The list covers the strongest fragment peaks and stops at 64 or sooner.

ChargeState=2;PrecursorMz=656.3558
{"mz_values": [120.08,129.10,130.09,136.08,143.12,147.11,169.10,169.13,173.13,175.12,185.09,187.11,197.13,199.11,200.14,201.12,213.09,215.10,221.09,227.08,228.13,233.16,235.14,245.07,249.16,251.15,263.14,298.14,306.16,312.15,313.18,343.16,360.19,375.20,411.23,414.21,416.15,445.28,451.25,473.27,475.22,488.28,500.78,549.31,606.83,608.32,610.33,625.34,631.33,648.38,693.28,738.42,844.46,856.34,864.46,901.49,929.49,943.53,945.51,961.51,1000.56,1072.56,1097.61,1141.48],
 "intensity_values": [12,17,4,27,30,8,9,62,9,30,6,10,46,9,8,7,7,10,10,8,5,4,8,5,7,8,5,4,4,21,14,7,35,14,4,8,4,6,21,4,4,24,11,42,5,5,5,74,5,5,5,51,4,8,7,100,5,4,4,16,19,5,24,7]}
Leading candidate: VDPVYIHLAER, probability 99%
Modifications: none | Chemical formula: C60H94N16O17 | Mass error: -0.9 ppm | Intensity explained: 73% | Bonds covered: 8 of 10 | Taxon: Homo sapiens
Marked peaks: 136.08 immonium Y, 169.13 internal-PV-CO, 175.12 y1, 185.09 internal-DP-CO, 187.11 a2, 197.13 internal-PV, 213.09 internal-DP, 215.10 b2, 235.14 internal-VY-CO, 251.15 internal-IH, 263.14 internal-VY, 312.15 b3, 313.18 y5 2+, 360.19 internal-PVY, 375.20 y3, 414.21 internal-YIH, 451.25 y7 2+, 473.27 internal-PVYI, 475.22 internal-DPVY, 488.28 y4, 500.78 y8 2+, 549.31 y9 2+, 608.32 y5-NH3, 610.33 internal-PVYIH, 625.34 y5, 738.42 y6, 901.49 y7, 1000.56 y8, 1097.61 y9

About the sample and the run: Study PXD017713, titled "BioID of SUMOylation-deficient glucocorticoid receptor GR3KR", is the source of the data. Sample: Homo sapiens. Proteins were proteolysed with trypsin. The instrument in this experiment was LTQ Orbitrap Elite; ions were fragmented by HCD.